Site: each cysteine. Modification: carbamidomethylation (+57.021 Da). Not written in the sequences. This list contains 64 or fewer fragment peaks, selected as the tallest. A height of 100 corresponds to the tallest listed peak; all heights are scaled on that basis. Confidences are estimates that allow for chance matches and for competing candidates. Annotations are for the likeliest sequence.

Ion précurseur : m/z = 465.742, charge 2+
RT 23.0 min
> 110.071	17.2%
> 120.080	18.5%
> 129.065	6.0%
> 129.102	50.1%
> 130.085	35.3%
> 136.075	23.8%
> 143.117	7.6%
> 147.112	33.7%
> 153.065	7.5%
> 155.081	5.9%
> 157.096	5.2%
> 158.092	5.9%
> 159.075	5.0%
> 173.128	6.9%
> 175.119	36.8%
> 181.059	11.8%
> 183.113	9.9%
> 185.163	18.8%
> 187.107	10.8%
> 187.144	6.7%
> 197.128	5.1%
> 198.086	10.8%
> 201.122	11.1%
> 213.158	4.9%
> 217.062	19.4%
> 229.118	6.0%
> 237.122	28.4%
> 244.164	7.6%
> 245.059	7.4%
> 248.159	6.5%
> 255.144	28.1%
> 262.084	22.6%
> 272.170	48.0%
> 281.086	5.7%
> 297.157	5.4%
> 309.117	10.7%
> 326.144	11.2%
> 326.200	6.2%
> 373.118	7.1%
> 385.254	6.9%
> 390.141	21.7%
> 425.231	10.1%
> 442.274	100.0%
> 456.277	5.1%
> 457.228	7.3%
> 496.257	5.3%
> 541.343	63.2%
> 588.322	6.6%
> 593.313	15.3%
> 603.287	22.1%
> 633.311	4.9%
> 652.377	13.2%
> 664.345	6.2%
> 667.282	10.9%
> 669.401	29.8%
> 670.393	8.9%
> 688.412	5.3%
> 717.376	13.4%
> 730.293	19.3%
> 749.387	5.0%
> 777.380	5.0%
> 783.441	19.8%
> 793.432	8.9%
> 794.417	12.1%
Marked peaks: 175.119 -> y1; 272.170 -> y2; 385.254 -> y3; 442.274 -> y4; 541.343 -> y5; 669.401 -> y6; 783.441 -> y7; 262.084 -> b2; 390.141 -> b3; 158.092 -> y1-NH3; 255.144 -> y2-NH3; 652.377 -> y6-NH3; 198.086 -> b2-CH4SO; 245.059 -> b2-NH3; 326.144 -> b3-CH4SO; 373.118 -> b3-NH3; 457.228 -> precursor-NH3++; 129.102 -> int(VG-CO); 157.096 -> int(VG)
Call: M[Oxidation]NQVGIPR (prob. 99%)
Modifications: oxidation on M1 | Formula: C38H67N13O12S | Explained intensity: 49% | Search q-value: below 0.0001 | Neutral mass: 929.469 Da

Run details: Proteolysis: trypsin. Instrument and fragmentation method: Orbitrap Exploris 480, HCD.